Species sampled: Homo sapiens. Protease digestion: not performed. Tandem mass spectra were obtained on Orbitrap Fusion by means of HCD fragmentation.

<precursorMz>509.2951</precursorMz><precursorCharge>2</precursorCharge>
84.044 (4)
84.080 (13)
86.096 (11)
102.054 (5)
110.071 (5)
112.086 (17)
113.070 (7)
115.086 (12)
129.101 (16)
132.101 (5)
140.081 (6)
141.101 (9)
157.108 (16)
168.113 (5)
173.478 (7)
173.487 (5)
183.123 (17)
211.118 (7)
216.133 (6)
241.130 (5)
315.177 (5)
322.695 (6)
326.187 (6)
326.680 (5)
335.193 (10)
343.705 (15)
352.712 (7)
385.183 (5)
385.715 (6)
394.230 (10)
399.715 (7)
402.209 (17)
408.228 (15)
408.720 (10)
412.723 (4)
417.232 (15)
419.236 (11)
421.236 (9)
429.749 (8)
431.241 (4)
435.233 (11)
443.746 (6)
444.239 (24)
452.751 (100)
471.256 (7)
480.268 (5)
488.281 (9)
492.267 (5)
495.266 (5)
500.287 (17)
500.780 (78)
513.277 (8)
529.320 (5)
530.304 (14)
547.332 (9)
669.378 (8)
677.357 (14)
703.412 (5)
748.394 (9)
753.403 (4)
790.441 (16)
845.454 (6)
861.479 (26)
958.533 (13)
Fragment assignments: 132.101 (y1+), 488.281 (y4+), 703.412 (y6+), 790.441 (y7+), 861.479 (y8+), 431.241 (y8++), 315.177 (b3+), 402.209 (b4+), 530.304 (b5+), 343.705 (b6++), 408.228 (b7++), 443.746 (b8++), 471.256 (y4-NH3+), 211.118 (b2-NH3+), 385.183 (b4-NH3+), 513.277 (b5-NH3+), 669.378 (b6-NH3+), 335.193 (b6-NH3++), 399.715 (b7-NH3++), 435.233 (b8-NH3++), 500.287 (precursor-H2O++), 500.780 (precursor-NH3++), 216.133 (int. SK), 84.044 (Imm-E-H2O), 84.080 (Imm-K-NH3), 86.096 (Imm-L/I), 102.054 (Imm-E), 112.086 (Imm-R-NH3)
Candidate: RASSKREAL (almost certain, 99%)
Molecular formula: C41H76N16O14; Precursor mass error: +2.9 ppm; Explained intensity: 46%; Backbone bonds with an ion: 8 of 8; From protein: Angiomotin-like protein 2 (AMOTL2, Q9Y2J4); Residues: 364-372; Species: Homo sapiens; Observed mass: 1016.576 Da